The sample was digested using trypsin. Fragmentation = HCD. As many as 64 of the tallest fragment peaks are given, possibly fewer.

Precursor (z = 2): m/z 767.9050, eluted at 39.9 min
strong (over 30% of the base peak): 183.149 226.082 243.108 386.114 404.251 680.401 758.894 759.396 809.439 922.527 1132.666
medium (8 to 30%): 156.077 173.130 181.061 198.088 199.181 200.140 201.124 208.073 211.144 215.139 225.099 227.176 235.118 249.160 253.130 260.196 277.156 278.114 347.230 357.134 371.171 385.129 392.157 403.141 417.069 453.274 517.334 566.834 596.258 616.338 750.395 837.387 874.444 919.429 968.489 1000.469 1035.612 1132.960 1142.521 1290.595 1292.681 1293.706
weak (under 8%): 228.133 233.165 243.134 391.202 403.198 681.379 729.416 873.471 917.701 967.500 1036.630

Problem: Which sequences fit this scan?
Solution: QNC[Carbamidomethyl]PLLEYIGSLK
Conf.: 0.99
Other possibilities: -

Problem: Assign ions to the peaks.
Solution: y2 at 260.196, y3 at 347.230, y4 at 404.251, y5 at 517.334, y6 at 680.401, y7 at 809.439, y8 at 922.527, y9 at 1035.612, y10 at 1132.666, y10^2 at 566.834, y11 at 1292.681, b2 at 243.108, b3 at 403.141, b2-H2O at 225.099, b2-NH3 at 226.082, b3-H2O at 385.129, b3-NH3 at 386.114, b5-NH3 at 596.258, b7-H2O at 837.387, b8-H2O at 1000.469, precursor-H2O^2 at 758.894, precursor-NH3^2 at 759.396, internal SL-CO at 173.130, internal PL-CO at 183.149, internal LL-CO at 199.181, internal SL at 201.124, internal PL at 211.144, internal LE-CO at 215.139, internal LL at 227.176, internal LE at 243.134, internal YI-CO at 249.160, internal YI at 277.156, internal PLLE at 453.274, internal PLLEY at 616.338, internal PLLEYI at 729.416

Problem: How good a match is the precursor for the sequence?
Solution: The calculated m/z equals 767.9003; accordingly, the error equals +6.1 ppm.

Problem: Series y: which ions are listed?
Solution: y2, y3, y4, y5, y6, y7, y8, y9, y10 and y11.